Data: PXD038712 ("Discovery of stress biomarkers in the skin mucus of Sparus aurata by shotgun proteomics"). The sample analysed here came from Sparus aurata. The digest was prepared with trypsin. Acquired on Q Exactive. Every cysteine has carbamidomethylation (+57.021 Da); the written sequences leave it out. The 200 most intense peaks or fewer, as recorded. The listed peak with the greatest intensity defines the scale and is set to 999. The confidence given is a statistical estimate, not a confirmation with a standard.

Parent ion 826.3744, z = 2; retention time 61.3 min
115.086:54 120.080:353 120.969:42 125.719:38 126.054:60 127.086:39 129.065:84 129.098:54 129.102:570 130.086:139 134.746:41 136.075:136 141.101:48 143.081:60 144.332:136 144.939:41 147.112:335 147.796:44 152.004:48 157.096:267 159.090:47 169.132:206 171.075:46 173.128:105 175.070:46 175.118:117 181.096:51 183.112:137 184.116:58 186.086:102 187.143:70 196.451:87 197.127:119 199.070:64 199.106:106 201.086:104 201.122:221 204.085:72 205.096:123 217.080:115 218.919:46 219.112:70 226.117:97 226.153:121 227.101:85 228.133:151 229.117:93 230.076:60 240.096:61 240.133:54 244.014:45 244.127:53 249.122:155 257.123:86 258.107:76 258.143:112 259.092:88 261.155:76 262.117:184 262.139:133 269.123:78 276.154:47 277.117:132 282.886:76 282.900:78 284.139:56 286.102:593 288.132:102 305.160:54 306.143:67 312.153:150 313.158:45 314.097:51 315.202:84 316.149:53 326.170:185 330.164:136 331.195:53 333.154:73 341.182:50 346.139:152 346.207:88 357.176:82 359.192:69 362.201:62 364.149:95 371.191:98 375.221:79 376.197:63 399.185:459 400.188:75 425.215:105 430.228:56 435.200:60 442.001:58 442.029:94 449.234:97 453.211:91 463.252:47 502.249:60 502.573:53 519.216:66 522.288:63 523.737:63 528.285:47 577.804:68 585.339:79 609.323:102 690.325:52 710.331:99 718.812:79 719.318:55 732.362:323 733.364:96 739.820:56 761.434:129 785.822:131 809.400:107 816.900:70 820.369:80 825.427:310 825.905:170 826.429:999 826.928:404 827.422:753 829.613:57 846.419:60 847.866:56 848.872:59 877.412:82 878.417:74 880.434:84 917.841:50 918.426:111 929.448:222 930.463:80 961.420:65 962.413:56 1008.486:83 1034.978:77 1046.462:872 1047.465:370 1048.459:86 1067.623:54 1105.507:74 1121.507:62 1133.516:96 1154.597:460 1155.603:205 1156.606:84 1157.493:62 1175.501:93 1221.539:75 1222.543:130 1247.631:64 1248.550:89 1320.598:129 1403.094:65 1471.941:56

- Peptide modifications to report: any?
  No, nothing to report.

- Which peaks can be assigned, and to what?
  [(147.112, "y1"), (261.155, "y2"), (362.201, "y3"), (449.234, "y4"), (732.362, "y6"), (918.426, "y8"), (1133.516, "y10"), (1248.550, "y11"), (205.096, "b2"), (262.117, "b3"), (333.154, "b4"), (519.216, "b6"), (129.102, "y1-18"), (130.086, "y1-17"), (244.127, "y2-17"), (305.160, "a4"), (120.080, "imm(F)"), (159.090, "imm(W)"), (733.364, "y6 13C")]

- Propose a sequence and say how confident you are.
  - FGGAADSQGEPWSTNK | 0.99

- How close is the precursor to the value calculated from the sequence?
  From the calculated m/z, 826.3710, an error of +4.1 ppm follows.

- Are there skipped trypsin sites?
  No missed sites.

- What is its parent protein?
  Probable cysteine--tRNA ligase, mitochondrial (cars2, A0A671U8D0), residues 218 to 233.

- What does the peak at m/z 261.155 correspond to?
  m/z 261.155 is due to y2, that is, the last 2 residues (NK), charge 1+.